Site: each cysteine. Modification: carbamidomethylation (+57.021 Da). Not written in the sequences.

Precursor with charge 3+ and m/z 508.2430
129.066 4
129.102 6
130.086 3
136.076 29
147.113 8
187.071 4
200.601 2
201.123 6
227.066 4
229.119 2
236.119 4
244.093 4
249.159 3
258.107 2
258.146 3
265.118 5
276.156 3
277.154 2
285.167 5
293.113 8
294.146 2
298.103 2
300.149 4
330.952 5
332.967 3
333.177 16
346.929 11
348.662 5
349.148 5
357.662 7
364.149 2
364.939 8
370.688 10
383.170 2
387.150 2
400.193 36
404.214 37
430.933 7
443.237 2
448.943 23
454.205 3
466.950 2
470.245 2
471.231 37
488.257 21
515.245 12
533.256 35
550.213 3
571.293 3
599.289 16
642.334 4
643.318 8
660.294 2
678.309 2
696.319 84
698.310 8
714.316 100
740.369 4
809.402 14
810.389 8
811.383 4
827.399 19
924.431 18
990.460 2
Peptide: RQDAQDLYEAGEK (99%)
PTMs: none
Calculated monoisotopic mass: 1521.7059 Da
Bond coverage: 11 of 12
Protein match: Annexin A4 (ANXA4, P09525)
Order not fixed by the main ion series: R1-Q2
Fragment annotation:
129.066: int. AG
129.102: y1-H2O
130.086: y1-NH3
136.076: immonium Y
147.113: y1
187.071: int. DA
200.601: b3^2+
201.123: int. DL-CO
229.119: int. DL
236.119: b4^2+
244.093: int. QD
249.159: int. LY-CO
258.107: int. EAG
258.146: y2-H2O
265.118: int. YE-CO
276.156: y2
277.154: int. LY
285.167: b2
293.113: int. YE
300.149: b5^2+
333.177: y3
348.662: y6^2+
349.148: b6-NH3^2+
357.662: b6^2+
364.149: int. YEA
383.170: b3-NH3
387.150: int. EAGE
400.193: b3
404.214: y4
443.237: a4
454.205: b4-NH3
471.231: b4
515.245: y5-H2O
533.256: y5
571.293: a5
599.289: b5
678.309: y6-H2O
696.319: y6
714.316: b6
809.402: y7
827.399: b7
924.431: y8
990.460: b8

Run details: The sample was prepared from Homo sapiens. Fragmentation = HCD.